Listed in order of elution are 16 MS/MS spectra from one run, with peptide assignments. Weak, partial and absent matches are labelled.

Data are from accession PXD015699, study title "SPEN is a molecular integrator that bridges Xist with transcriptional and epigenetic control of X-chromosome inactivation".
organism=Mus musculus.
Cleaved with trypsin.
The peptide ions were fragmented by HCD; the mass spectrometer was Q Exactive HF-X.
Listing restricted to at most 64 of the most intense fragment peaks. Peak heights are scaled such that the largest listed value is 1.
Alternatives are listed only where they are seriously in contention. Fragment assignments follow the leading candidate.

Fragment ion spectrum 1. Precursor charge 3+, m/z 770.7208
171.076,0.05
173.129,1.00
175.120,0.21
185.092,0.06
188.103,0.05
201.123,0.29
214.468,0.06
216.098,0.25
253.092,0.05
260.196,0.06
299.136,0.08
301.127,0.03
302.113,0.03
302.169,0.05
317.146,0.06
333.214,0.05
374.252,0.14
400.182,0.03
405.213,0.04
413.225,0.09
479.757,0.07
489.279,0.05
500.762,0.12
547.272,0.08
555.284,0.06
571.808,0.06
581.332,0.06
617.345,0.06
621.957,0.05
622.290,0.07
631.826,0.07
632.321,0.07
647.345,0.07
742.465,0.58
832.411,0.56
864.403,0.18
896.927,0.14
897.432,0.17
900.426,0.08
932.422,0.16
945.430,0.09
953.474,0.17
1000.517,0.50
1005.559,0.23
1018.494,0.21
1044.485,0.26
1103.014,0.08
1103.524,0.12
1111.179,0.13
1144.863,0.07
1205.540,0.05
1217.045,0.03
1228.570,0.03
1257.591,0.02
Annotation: y16++ (832.41), y1 (175.12), y18++ (953.47), y17++ 13C (897.43), y17++ (896.93), b5 (647.35), y9++ (479.76), b3 (405.21)
Ranked matches:
- KFEIEPPSSAHEPGGSLSERR (confidence 90%)

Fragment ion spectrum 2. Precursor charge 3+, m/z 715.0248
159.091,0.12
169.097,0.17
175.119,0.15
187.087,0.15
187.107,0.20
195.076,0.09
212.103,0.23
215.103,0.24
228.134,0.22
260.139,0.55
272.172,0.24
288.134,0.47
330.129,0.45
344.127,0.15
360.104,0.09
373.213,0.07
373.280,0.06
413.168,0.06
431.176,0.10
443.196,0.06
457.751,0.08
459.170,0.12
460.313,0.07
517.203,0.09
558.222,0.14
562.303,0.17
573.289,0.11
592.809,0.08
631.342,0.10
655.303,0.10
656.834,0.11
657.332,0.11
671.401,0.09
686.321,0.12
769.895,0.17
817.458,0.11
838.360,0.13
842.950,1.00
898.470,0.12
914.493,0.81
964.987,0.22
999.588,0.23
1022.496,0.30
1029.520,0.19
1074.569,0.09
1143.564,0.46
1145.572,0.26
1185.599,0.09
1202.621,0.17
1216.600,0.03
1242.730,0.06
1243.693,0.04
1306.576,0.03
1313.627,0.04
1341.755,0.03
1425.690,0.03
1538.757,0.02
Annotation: y16++ (842.95), b3 (330.13), y19++ (1022.50), b2 (215.10), y10 (999.59), internal-GPG (212.10), y18++ (964.99), a2 (187.11), internal-PMD (344.13), internal-PMDVD (558.22), y17-H2O++ (898.47), internal-PMDVDK (686.32), b4 (459.17), a4 (431.18), internal-DDE (360.10), y3 (373.28), internal-PMDV (443.20), y13 (1341.76)
Ranked matches:
- VDDEPMDVDKGPGSAKELIK (confidence 90%)

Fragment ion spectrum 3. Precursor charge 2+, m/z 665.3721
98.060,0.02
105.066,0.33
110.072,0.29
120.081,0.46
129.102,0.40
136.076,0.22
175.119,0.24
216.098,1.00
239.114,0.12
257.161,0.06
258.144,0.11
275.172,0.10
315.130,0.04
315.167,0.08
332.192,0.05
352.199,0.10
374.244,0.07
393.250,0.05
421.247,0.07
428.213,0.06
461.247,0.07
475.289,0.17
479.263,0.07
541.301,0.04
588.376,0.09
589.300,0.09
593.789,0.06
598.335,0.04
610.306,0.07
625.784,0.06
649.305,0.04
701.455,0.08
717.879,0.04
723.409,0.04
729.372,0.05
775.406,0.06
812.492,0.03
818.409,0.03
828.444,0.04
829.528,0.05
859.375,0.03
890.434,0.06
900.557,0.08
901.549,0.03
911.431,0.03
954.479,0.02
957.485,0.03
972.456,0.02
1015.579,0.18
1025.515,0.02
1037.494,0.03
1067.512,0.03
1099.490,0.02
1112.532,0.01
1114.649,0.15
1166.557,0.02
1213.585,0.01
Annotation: b2 (216.10), y1-H2O (129.10), y9 (1015.58), y4 (475.29), y10 (1114.65), y2-NH3 (258.14), y2 (275.17), y5 (588.38), y6 (701.46), b3 (315.17), y8 (900.56), y3 (374.24), y2-H2O (257.16), internal-DAQL (428.21), y7 (829.53), internal-DAQ (315.13), y7-NH3 (812.49)
Ranked matches:
- SQVDAQLLTVQK (confidence 99%)
Probably co-isolated: KNGVQAMVEFDSVQSAQR, charge 3, m/z 665.33; its peaks: y1 (175.12), y4 (461.25), b6 (598.34), b7 (729.37), y7 (775.41), b8 (828.44), y8 (890.43), b9 (957.49)

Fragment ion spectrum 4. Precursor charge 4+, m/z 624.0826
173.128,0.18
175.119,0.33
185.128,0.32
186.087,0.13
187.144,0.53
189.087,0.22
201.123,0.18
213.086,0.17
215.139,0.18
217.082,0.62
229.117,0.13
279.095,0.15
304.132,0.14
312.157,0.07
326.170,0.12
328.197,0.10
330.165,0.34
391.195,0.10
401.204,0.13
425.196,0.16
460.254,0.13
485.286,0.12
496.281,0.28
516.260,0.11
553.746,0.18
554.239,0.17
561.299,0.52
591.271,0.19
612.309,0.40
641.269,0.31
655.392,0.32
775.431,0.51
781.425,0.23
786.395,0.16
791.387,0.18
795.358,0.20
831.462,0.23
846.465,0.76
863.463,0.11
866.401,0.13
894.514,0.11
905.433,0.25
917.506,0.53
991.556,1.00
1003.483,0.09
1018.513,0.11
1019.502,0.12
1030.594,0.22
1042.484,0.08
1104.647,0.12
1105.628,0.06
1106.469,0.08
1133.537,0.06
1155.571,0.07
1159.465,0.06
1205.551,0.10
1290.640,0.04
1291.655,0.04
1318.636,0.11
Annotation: y8 (991.56), b2 (185.13), y8++ (496.28), y6 (781.43), y9 (1104.65), y7 (894.51)
Ranked matches:
- AIYDETQGRQQVLPLDSIYRK (confidence 90%)
Probably co-isolated: SELAATLGLSER, charge 2, m/z 623.84; its peaks: y1 (175.12), b2 (217.08), b3 (330.17), y3 (391.20), b4 (401.20), y5 (561.30), y7 (775.43), y8 (846.47), y9 (917.51), y10 (1030.59)

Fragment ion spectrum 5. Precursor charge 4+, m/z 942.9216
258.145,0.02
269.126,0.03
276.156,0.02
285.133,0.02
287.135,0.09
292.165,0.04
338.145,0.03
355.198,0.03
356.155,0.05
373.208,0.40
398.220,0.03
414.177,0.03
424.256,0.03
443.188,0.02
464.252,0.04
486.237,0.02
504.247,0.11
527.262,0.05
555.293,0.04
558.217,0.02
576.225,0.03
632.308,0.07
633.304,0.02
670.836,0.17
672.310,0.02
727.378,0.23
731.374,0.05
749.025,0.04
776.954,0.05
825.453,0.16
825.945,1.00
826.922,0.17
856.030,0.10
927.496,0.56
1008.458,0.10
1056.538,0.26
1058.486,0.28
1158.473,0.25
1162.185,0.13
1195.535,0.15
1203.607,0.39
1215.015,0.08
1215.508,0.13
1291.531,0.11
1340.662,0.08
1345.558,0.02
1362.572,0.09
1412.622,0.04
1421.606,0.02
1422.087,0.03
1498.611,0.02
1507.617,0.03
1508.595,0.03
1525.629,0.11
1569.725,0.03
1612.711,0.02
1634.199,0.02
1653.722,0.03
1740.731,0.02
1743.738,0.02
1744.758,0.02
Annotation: y8 (927.50), y3 (373.21), y10 (1203.61), y18++ (1058.49), y9 (1056.54), b21++ (1158.47), y12++ (727.38), y11++ (670.84), y20-NH3++ (1195.54), b22++ 13C (1215.51), y4 (504.25), b14 (1525.63), b12 (1291.53), b23+++ (856.03), b13 (1362.57), b3 (287.14), b22++ (1215.02), y11 (1340.66), y5 (632.31), y6 (731.37), b4-H2O (356.16), internal-IHFE (527.26), internal-PVVQM (555.29), internal-YK (292.17), y8++ (464.25), y3-H2O (355.20), b6 (576.23), b3-H2O (269.13), b14-NH3 (1508.60), internal-IHF (398.22), internal-PVVQ (424.26), b15 (1653.72), b14-H2O (1507.62), internal-HFE (414.18), internal-HF (285.13), y2 (276.16), y2-H2O (258.15), b25++ (1421.61), y17+++ (672.31), b6-H2O (558.22), y4-H2O (486.24), b5-H2O (443.19)
Ranked matches:
- ANTSSDLEKDDDAYKTEDSDDIHFEPVVQMPEK (confidence 99%)

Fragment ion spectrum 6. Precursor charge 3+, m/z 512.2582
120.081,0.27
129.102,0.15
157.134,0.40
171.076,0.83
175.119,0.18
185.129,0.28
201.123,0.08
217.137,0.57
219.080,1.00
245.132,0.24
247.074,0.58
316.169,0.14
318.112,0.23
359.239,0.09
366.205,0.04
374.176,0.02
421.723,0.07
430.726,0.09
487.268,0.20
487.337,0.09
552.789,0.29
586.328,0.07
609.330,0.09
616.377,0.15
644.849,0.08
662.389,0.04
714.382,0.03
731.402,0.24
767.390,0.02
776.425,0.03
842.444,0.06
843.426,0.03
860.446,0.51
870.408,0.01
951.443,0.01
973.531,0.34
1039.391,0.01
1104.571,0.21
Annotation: a2 (219.08), b2 (247.07), internal-IM-CO (217.14), y7 (860.45), internal-AI-CO (157.13), y8 (973.53), y9++ (552.79), internal-AI (185.13), internal-IM (245.13), y6 (731.40), b3 (318.11), y9 (1104.57), y8++ (487.27), y1 (175.12), y5 (616.38), internal-MAI (316.17), y10++ (609.33), y3 (359.24), y4 (487.34), y7++ (430.73), y11++ (644.85), y7-H2O++ (421.72), y7-H2O (842.44), y6++ (366.21), y6-NH3 (714.38), y7-NH3 (843.43), internal-MIE (374.18)
Ranked matches:
- DMAIMIEDEKALR (confidence 99%)

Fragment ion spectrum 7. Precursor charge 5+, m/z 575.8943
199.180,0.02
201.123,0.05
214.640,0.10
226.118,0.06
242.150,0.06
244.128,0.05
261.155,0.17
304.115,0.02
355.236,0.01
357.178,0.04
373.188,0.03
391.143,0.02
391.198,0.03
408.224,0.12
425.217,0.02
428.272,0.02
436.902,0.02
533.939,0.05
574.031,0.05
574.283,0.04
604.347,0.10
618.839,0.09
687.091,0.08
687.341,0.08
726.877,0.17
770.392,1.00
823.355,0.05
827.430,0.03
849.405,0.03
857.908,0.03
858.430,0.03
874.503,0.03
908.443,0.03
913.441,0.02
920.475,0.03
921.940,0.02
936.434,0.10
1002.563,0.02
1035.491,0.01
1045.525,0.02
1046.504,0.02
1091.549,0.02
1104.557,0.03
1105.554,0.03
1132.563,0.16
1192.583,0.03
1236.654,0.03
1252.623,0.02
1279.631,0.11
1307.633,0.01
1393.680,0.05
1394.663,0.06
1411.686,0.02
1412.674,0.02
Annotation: y3++ (214.64), b2 (242.15), y12+++ (533.94), b3 (357.18), y13++ (857.91), y13-NH3++ (849.41), b8 (920.48), y3 (428.27), y14++ (921.94), y14-NH3++ (913.44)
Ranked matches:
- LQDLLHEALQDYELSQRHEEPRR (confidence 90%)

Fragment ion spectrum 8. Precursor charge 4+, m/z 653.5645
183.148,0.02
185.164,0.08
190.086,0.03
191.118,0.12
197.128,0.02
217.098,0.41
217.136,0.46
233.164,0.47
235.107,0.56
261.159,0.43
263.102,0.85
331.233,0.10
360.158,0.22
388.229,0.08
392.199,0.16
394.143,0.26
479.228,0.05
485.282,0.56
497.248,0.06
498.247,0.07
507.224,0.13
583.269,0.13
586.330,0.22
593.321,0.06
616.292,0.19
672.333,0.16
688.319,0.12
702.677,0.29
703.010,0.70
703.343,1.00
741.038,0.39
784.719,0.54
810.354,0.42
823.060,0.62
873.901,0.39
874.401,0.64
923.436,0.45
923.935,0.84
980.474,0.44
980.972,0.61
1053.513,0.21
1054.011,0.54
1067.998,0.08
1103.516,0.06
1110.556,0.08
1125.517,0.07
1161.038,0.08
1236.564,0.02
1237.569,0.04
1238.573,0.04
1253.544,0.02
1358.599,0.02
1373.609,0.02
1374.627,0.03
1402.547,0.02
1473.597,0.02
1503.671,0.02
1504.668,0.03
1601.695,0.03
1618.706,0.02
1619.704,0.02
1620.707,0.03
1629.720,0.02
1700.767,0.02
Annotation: b2 (263.10), b14++ (874.40), a2 (235.11), b3 (394.14), b4 (507.22), b14+++ (583.27), y3 (331.23), y8++ (497.25), y5 (593.32), a4 (479.23), y10 (1236.56), y11 (1373.61)
Ranked matches:
- FDMIFIVKDEHNEERDMMLAK (confidence 90%)

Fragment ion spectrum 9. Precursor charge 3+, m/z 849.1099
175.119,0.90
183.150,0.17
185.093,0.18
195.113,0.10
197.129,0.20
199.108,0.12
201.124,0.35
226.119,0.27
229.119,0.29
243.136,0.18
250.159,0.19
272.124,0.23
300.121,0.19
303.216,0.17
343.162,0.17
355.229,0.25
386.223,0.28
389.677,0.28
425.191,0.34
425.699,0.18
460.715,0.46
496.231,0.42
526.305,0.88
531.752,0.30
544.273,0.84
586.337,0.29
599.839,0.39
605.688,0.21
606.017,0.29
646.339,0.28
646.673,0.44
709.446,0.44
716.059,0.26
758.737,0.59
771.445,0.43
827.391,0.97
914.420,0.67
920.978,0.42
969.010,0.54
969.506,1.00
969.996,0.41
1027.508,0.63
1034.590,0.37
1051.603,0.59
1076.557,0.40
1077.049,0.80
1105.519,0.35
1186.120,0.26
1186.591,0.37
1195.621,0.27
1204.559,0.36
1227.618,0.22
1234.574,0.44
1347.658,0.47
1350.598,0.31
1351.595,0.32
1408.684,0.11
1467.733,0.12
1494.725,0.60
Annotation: y1 (175.12), y10++ (526.31), b14 (1494.73), y21+++ (758.74), y10 (1051.60), b13 (1347.66), y6 (709.45), b12 (1234.57), y11++ (599.84), y6++ (355.23), b3 (272.12), y4++ (250.16), internal-PSGT (343.16)
Ranked matches:
- GVDESGADRFTVLFPSGTPLPARR (confidence 90%)

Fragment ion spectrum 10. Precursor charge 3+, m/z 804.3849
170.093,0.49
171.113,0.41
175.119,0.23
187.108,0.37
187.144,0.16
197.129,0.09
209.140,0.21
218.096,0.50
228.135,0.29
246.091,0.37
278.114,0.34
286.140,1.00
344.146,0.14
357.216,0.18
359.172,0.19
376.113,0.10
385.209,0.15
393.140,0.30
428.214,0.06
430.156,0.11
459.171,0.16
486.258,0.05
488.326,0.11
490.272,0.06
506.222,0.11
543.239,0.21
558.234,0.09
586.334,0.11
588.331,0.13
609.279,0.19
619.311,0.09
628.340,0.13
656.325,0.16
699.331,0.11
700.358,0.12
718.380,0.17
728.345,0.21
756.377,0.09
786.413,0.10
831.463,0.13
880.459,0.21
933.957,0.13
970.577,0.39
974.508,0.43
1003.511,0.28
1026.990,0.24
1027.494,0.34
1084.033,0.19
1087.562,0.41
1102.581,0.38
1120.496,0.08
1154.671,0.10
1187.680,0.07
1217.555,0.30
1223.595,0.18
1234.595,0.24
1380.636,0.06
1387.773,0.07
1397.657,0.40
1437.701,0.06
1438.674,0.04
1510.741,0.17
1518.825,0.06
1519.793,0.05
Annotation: a2 (218.10), y8 (974.51), y11 (1397.66), b2 (246.09), y18++ 13C (1027.49), y10-NH3 (1217.56), y18++ (1026.99), y10 (1234.60), y1 (175.12), b3 (359.17), y12 (1510.74), y16++ (933.96), y11++ (699.33), y11-NH3 (1380.64)
Ranked matches:
- NMIDAGDALIYMEPEKQVMSR (confidence 90%)

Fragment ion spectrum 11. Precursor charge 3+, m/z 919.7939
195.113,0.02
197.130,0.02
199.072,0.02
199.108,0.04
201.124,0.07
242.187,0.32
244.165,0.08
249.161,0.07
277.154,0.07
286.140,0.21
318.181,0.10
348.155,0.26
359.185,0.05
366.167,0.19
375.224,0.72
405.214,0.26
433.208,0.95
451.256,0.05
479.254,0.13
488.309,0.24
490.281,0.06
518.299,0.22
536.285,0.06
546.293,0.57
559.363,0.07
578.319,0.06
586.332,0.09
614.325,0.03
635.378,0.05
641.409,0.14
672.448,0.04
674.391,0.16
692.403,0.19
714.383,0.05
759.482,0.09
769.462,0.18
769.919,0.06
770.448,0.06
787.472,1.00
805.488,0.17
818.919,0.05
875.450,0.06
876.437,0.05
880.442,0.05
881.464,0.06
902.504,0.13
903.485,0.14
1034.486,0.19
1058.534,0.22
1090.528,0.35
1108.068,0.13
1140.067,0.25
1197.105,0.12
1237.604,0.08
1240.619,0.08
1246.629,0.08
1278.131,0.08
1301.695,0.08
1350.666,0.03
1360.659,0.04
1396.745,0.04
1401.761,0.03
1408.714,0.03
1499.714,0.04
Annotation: y18++ (1090.53), b3-H2O (348.16), y19++ (1140.07), y18-CH4SO++ (1058.53), b3 (366.17), y5 (641.41), b4 (479.25), y19-CH4SO++ (1108.07), y21++ (1278.13), b5 (578.32), y6 (770.45), y13++ (818.92), y14++ (876.44), a4 (451.26)
Ranked matches:
- TTYLVLDEADRMLDM[Oxidation]GFEPQIRK (confidence 65%)
- TTYLVLDEADRM[Oxidation]LDMGFEPQIRK (confidence 20%)
These differ only in where the modification sits.

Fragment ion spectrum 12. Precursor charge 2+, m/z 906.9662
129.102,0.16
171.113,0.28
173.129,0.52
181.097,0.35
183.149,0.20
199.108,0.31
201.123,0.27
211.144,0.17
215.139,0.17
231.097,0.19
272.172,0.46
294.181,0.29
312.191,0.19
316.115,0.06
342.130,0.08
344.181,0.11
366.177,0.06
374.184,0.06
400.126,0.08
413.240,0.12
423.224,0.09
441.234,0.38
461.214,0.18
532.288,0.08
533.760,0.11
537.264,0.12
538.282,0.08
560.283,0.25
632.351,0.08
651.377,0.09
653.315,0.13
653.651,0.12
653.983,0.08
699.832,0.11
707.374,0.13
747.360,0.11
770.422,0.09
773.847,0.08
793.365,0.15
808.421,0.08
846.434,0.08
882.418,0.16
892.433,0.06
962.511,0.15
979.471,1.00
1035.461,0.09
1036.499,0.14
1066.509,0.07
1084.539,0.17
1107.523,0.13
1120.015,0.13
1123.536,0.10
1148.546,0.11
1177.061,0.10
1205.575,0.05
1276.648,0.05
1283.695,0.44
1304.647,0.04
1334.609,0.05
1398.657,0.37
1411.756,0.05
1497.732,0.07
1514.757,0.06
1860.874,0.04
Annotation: y12 (1283.70), b2 (171.11), y7 (747.36), y8 (846.43), y15-NH3 (1497.73), y15 (1514.76), y14 (1411.76)
Ranked matches:
- GLQCGAPLNLVDLAGSER (confidence 90%)
Probably co-isolated: SLFGEDEKELGEETEIIPTLEPLPPHEVPGHQSVFMNEPR, charge 5, m/z 906.25; its peaks: b2 (201.12), y2 (272.17), y6 (793.37), y7 (892.43), y8 (979.47), b9 (1035.46), y9 (1107.52), b10 (1148.55), b11 (1205.58), b12 (1334.61), y12 (1398.66), y16 (1860.87)

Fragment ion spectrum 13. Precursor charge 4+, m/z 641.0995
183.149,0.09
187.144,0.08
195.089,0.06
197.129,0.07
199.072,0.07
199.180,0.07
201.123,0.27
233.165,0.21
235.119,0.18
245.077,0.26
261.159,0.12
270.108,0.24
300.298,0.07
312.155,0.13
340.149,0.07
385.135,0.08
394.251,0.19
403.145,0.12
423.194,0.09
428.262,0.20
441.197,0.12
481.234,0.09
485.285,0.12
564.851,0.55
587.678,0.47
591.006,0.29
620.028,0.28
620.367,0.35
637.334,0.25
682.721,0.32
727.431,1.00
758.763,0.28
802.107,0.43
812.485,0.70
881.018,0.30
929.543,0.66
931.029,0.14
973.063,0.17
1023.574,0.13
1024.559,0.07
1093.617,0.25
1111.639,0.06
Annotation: y12++ (727.43), y14++ (812.49), y16++ (929.54), y9++ (564.85), y15+++ (587.68), y16+++ 13C (620.37), y18+++ (682.72), y15++ (881.02), y16+++ (620.03), y20+++ (758.76), internal-ED (245.08), b3-H2O (270.11), y6++ (394.25), internal-PH (235.12), y17++ (973.06), y18++ (1023.57), b4 (403.15), y12+++ (485.29), b4-H2O (385.14), internal-HG (195.09)
Ranked matches:
- GTEDITSPHGIPLDLLDRVMIIR (confidence 90%)

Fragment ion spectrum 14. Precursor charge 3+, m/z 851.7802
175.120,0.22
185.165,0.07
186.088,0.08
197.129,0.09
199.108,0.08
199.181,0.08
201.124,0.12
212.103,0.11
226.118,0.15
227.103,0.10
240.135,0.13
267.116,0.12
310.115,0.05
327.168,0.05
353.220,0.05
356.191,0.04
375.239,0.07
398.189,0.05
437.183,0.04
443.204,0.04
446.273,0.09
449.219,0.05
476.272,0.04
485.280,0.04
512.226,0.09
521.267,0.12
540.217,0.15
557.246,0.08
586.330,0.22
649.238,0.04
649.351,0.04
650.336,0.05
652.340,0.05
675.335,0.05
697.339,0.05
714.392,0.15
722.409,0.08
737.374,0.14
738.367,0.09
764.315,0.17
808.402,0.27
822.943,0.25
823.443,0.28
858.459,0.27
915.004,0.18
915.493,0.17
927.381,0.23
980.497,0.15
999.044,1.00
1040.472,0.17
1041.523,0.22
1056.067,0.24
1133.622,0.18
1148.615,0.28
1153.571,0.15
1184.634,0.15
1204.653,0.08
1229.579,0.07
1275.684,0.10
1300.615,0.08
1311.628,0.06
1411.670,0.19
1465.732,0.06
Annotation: y18++ (999.04), y14++ 13C (823.44), y22++ (1148.62), y15++ (858.46), y14++ (822.94), y19++ (1056.07), y1 (175.12), y16++ (915.00), b6-NH3 (540.22), b6 (557.25), internal-AGG (186.09), internal-PALA (353.22), b5 (443.20)
Ranked matches:
- WAGGANPALAPVLQDFEATIAERR (confidence 90%)

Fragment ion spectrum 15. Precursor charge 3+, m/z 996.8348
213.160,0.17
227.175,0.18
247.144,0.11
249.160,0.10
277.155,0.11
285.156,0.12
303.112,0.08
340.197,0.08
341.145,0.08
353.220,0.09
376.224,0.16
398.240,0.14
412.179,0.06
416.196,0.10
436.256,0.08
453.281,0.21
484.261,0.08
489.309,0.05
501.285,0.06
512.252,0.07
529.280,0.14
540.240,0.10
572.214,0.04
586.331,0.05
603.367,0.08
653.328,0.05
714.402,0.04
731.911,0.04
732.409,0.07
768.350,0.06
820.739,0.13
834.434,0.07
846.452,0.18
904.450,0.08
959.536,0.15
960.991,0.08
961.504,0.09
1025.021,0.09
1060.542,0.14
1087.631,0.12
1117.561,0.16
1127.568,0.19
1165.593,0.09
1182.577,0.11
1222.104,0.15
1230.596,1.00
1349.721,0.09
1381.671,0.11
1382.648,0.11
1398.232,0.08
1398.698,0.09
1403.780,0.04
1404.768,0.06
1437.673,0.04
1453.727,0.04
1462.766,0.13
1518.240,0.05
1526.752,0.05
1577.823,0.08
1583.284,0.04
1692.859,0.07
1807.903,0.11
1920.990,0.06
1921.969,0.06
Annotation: y21++ (1230.60), y7 (846.45), b2 (227.18), y19++ (1117.56), y21-NH3++ (1222.10), y8 (959.54), b4 (398.24), b5 (529.28), y18++ (1060.54), internal-LGN (285.16), y9 (1087.63), y15 (1807.90), y24++ (1381.67), internal-LGNM (416.20), internal-PENAQ (540.24), y17++ (1025.02), b25-H2O++ (1398.70), y11 (1349.72), y13 (1577.82), y15++ (904.45), y5 (603.37), internal-GNM (303.11), y16++ (960.99), internal-PEN (341.15), y6 (732.41), y14 (1692.86), b5-NH3 (512.25), y16 (1920.99), a5 (501.29), y5-NH3 (586.33), internal-PENAQI (653.33), y6-H2O (714.40), y12++ (731.91)
Ranked matches:
- LLGNMPENAQIDDDLFDKINEAMLIR (confidence 99%)

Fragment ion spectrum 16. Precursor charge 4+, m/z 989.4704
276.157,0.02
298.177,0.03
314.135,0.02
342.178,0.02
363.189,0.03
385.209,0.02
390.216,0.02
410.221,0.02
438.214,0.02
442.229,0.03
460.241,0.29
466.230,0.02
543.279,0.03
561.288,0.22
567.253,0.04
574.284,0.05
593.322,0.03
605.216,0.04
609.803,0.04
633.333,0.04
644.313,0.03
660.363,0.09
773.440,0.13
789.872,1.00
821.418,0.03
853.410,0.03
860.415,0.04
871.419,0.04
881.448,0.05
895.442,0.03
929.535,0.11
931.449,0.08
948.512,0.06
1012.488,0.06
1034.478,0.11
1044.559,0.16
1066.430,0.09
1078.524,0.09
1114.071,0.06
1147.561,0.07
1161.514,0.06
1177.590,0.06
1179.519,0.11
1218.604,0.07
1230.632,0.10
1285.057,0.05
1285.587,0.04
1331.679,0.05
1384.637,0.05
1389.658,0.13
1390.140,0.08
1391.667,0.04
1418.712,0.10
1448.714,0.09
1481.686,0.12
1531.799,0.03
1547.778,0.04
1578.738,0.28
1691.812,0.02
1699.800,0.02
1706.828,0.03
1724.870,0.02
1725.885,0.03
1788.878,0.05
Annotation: y24++ (1389.66), y12 (1448.71), b10 (1078.52), b9 (931.45), y7 (948.51), b11 (1177.59), b8 (860.42), b15 (1531.80), y3 (390.22)
Ranked matches:
- IGYNPDTVAFVPISGWNGDNM[Oxidation]LEPSANMPWFKGWK (confidence 50%)
- IGYNPDTVAFVPISGWNGDNMLEPSANM[Oxidation]PWFKGWK (confidence 10%)
These differ only in where the modification sits.
Probably co-isolated: ILGQEGDASYLASEISTWDGVIVTPSEK, charge 3, m/z 989.16; its peaks: y2 (276.16), y3 (363.19), y4 (460.24), y5 (561.29), y6 (660.36), y7 (773.44), b9 (871.42), y9 (929.54), b10 (1034.48), y10 (1044.56), b11 (1147.56), b12 (1218.60), y11 (1230.63), y12 (1331.68), y13 (1418.71)